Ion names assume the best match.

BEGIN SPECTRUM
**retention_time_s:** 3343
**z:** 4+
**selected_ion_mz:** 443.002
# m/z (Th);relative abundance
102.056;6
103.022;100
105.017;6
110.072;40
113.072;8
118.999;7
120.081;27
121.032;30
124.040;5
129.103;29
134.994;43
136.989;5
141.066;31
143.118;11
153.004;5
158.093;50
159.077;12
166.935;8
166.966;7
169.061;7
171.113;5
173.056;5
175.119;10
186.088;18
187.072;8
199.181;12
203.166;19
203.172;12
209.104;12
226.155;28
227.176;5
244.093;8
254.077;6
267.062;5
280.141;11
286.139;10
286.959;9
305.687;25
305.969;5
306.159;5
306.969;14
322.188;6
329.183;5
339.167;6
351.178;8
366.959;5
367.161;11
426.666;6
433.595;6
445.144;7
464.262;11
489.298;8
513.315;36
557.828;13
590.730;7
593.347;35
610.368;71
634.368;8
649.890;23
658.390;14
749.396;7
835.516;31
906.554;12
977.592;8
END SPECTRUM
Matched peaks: y_1 = 175.119, y_4 = 513.315, y_5 = 610.368, y_5(2+) = 305.687, y_7 = 835.516, y_8 = 906.554, y_9 = 977.592, y_9(2+) = 489.298, y_10(2+) = 557.828, y_11(2+) = 593.347, y_12(2+) = 649.890, y_12(3+) = 433.595, b_2 = 186.088, b_2-17 = 169.061, a_2 = 158.093, int. ADG = 244.093, int. AHA = 280.141, int. DGL = 286.139, int. IAH = 322.188, int. AHAA = 351.178, H immonium = 110.072
Candidates: {"NADGLIAHAAPKPPQLR": "very strong"}
Modified residues: none | Formula: C78H129N25O22 | Intensity explained: 43% | Protein: Zinc finger protein 629 (ZNF629, Q9UEG4) | Position in protein: 599-615 | Species: Homo sapiens | Observed mass: 1767.979 Da | Residues the ladder does not order: N1-A2, D3-L5, P11-K12, P14-L16

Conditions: The sample material stems from Homo sapiens. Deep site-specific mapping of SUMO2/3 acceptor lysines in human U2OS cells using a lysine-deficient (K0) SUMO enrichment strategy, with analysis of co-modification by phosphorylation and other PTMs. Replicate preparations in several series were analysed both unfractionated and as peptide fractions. Experimental condition: strain: U2OS; material: cells; method: Q Exactive HF. The digestion used trypsin. Tandem mass spectra were obtained by HCD.